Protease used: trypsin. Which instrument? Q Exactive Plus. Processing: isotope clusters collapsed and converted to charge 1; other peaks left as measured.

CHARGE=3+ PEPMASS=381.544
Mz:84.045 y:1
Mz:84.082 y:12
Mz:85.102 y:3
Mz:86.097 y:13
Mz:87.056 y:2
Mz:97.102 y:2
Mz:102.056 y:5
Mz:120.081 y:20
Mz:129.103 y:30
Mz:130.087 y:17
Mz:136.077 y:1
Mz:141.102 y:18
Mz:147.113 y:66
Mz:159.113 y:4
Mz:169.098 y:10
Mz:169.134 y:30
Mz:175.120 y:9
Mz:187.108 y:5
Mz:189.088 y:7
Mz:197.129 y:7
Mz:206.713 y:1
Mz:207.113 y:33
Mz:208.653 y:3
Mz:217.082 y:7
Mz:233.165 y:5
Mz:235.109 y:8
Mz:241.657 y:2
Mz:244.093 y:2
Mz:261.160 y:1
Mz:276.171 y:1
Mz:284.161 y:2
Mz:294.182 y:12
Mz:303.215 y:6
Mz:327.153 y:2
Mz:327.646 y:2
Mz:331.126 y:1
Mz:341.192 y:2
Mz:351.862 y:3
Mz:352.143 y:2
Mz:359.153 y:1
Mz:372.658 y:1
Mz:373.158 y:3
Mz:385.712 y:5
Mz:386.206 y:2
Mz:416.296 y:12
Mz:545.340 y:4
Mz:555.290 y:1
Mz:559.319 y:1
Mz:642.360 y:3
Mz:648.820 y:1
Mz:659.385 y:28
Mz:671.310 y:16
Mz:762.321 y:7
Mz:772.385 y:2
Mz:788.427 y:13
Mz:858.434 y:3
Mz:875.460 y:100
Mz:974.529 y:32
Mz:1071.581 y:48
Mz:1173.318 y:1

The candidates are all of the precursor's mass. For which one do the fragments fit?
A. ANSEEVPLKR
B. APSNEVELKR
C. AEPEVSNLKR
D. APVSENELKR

Option D. How many b and y ions does each candidate match? 5 for A, 8 for B, 5 for C and 11 for D.

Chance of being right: 99%
Matched peaks:
  875.46 y7
  1071.58 y9
  974.53 y8
  169.13 internal-PV-CO
  659.39 y5
  141.10 a2
  86.10 immonium L/I
  788.43 y6
  416.30 y3
  84.08 immonium K-NH3
  169.10 b2
  175.12 y1
  189.09 internal-SE-CO
  197.13 internal-PV
  217.08 internal-SE
  303.22 y2
  102.06 immonium E
  187.11 internal-VS
  385.71 y6-H2O²⁺
  159.11 internal-VS-CO
  545.34 y4
  208.65 y3²⁺
  642.36 y5-NH3
  858.43 y7-NH3
  87.06 immonium N
  386.21 y6-NH3²⁺
  244.09 internal-EN
  284.16 internal-PVS
  84.05 immonium E-H2O
  331.13 internal-SEN